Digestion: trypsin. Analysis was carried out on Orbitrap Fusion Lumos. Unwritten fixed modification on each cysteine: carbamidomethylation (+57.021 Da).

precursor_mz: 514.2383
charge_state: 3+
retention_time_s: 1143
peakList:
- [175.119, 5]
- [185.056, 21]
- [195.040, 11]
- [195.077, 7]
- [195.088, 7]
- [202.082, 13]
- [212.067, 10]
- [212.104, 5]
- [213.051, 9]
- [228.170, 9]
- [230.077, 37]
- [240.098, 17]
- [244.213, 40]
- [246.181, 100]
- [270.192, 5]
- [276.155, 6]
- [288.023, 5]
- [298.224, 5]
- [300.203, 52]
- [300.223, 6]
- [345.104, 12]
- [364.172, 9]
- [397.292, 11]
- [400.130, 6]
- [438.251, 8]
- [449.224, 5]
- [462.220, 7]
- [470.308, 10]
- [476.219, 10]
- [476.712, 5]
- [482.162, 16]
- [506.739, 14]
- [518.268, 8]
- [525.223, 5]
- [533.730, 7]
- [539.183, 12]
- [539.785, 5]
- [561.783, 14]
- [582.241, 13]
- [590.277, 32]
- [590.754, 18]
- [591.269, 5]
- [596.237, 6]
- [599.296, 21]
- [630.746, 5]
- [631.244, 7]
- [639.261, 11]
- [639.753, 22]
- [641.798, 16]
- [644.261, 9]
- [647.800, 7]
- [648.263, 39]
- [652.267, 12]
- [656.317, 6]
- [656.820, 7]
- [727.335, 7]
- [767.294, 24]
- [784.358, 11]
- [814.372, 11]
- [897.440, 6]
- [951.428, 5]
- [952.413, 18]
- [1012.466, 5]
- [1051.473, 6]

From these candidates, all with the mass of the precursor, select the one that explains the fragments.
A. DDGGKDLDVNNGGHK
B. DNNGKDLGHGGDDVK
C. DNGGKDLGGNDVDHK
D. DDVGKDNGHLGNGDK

Candidate B, DNNGKDLGHGGDDVK. Count the b and y ions that match: 1 for A, 18 for B, 7 for C and 1 for D.

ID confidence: very high
What each peak is: internal-GH 195.088, a2+ 202.082, b2-H2O+ 212.067, b2-NH3+ 213.051, y2-H2O+ 228.170, b2+ 230.077, y2+ 246.181, internal-GGDD 345.104, y7++ 364.172, y9++ 449.224, b9++ 476.219, y10++ 506.739, y11-H2O++ 561.783, b12-NH3++ 582.241, y6+ 590.277, b12++ 590.754, y12++ 599.296, b13-H2O++ 639.261, b13-NH3++ 639.753, b6+ 644.261, y13-NH3++ 647.800, b13++ 648.263, y13++ 656.317, y13++ isotope 656.820, y7+ 727.335, y8+ 784.358, b8+ 814.372, y9+ 897.440, b9+ 951.428, y10+ 1012.466